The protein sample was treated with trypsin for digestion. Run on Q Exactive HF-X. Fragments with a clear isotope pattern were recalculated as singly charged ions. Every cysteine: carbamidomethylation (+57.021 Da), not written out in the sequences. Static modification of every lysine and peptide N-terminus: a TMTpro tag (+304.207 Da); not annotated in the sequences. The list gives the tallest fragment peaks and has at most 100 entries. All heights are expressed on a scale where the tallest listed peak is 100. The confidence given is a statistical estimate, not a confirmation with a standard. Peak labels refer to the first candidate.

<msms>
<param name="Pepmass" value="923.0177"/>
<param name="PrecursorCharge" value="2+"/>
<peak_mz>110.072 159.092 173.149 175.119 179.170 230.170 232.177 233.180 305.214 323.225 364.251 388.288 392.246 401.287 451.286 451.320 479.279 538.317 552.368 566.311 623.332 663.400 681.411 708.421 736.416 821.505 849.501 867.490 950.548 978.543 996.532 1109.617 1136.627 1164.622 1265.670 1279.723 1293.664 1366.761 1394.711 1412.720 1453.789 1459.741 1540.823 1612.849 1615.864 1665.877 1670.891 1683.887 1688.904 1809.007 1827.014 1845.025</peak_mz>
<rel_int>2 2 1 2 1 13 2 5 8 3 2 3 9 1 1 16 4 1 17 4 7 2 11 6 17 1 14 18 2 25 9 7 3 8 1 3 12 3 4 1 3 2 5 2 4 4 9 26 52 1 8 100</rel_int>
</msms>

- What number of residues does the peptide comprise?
  Number of residues: 11.

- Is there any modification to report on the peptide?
  The answer is no.

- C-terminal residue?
  The residue is lysine (K).

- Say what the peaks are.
  p 1845.025
b7 978.543
y4 867.490
b5 736.416
y2 552.368
y1 451.320
b6 849.501
b9 1293.664
y3 681.411
y5 996.532
b1 392.246
tag ion 305.214
b8 1164.622
b4 623.332
y6 1109.617
a5 708.421
b10 1394.711
b3 566.311
b2 479.279
y10 1453.789
y8 1279.723
a8 1136.627
y9 1366.761
a7 950.548
a1 364.251
y3-H2O 663.400
Imm-W 159.092
a6 821.505
a9 1265.670
a3 538.317
a2 451.286

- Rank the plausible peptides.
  {"SSSGLLEWETK": "99%"}

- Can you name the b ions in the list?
  b1, b2, b3, b4, b5, b6, b7, b8, b9 and b10.